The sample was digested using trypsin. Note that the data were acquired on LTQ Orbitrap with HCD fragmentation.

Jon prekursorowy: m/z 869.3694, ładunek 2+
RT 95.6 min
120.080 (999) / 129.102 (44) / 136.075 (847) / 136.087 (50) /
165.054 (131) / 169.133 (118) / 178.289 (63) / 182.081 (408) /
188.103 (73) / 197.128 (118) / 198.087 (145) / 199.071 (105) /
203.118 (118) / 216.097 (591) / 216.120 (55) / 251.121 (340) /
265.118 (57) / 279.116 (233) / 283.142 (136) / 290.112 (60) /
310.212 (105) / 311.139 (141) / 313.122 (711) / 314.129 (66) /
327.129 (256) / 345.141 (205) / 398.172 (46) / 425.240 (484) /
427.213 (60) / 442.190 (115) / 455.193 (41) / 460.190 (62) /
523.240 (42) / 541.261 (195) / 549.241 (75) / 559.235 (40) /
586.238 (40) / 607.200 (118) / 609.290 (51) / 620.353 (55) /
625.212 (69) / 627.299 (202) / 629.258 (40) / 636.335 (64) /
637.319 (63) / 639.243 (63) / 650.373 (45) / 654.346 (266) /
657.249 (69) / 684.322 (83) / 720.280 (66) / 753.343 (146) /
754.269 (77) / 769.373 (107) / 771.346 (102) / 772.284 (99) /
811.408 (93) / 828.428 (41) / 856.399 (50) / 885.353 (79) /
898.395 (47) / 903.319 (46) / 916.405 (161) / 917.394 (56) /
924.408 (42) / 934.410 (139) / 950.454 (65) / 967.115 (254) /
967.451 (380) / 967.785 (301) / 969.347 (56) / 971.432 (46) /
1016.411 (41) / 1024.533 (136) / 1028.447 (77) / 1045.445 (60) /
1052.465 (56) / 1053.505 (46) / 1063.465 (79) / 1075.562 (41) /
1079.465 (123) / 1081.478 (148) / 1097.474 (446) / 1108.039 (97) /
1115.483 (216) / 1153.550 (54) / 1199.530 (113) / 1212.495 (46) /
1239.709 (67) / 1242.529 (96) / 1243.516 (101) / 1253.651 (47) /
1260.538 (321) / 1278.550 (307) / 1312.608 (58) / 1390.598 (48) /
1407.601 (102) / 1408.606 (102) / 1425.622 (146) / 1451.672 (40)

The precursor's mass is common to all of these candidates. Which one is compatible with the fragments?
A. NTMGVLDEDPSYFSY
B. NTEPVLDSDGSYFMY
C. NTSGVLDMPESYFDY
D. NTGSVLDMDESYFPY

The answer is B. Ion matches (b and y): 2 for A, 15 for B, 2 for C and 2 for D.

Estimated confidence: confident
Fragment assignments: 120.080 [F immonium], 136.075 [Y immonium], 169.133 [PV-CO internal], 182.081 [y1+], 188.103 [a2+], 197.128 [PV internal], 198.087 [b2-H2O+], 199.071 [b2-NH3+], 216.097 [b2+], 251.121 [FM-CO internal], 279.116 [FM internal], 283.142 [YF-CO internal], 310.212 [PVL internal], 311.139 [YF internal], 313.122 [y2+], 327.129 [b3-H2O+], 345.141 [b3+], 398.172 [SYF internal], 425.240 [PVLD internal], 442.190 [b4+], 455.193 [GSYF internal], 460.190 [y3+], 541.261 [b5+], 627.299 [PVLDSD internal], 636.335 [b6-H2O+], 637.319 [b6-NH3+], 654.346 [b6+], 769.373 [b7+], 856.399 [b8+], 971.432 [b9+], 1028.447 [b10+], 1097.474 [b11-H2O+], 1115.483 [b11+], 1260.538 [b12-H2O+], 1278.550 [b12+], 1407.601 [b13-H2O+], 1408.606 [b13-H2O+ M+1], 1425.622 [b13+]